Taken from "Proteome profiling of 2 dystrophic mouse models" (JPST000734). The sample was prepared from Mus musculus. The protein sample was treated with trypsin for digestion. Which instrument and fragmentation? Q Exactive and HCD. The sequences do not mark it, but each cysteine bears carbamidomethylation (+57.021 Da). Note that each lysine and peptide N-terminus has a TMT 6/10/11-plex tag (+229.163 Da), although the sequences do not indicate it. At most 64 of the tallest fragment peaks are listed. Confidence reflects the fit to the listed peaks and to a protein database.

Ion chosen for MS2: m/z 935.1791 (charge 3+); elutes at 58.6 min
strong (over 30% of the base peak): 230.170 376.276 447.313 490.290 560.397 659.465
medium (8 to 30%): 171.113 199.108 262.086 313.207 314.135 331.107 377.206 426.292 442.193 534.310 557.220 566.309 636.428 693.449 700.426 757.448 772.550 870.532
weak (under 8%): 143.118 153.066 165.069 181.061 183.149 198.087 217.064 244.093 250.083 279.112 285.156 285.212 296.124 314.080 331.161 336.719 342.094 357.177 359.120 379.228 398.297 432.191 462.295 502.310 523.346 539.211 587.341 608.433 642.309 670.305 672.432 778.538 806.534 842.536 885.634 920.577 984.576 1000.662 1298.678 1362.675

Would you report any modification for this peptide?
Yes, as follows: oxidation on M1 and oxidation on M8.

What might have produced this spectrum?
M[+15.9949]LPIGLNM[+15.9949]CAPTDQDLIVLAK
Estimated probability: 0.99

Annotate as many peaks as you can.
143.118 is int IG-CO | 171.113 is int IG | 199.108 is int PT | 230.170 is whole tag | 244.093 is int DQ | 262.086 is int NM[+15.9949] | 285.156 is int GLN | 296.124 is int PTD-H2O | 314.135 is int PTD | 357.177 is int QDL | 359.120 is int DQD | 376.276 is y1+ | 377.206 is b1+ | 426.292 is b2-CH4SO+ | 432.191 is int GLNM[+15.9949] | 442.193 is int PTDQ | 447.313 is y2+ | 462.295 is a2+ | 490.290 is b2+ | 523.346 is b3-CH4SO+ | 557.220 is int PTDQD | 560.397 is y3+ | 587.341 is b3+ | 636.428 is b4-CH4SO+ | 659.465 is y4+ | 670.305 is int PTDQDL | 672.432 is a4+ | 693.449 is b5-CH4SO+ | 700.426 is b4+ | 757.448 is b5+ | 772.550 is y5+ | 806.534 is b6-CH4SO+ | 842.536 is a6+ | 870.532 is b6+ | 885.634 is y6+ | 920.577 is b7-CH4SO+ | 984.576 is b7+ | 1000.662 is y7+ | 1298.678 is b10-CH4SO+ | 1362.675 is b10+

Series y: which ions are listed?
y1, y2, y3, y4, y5, y6 and y7.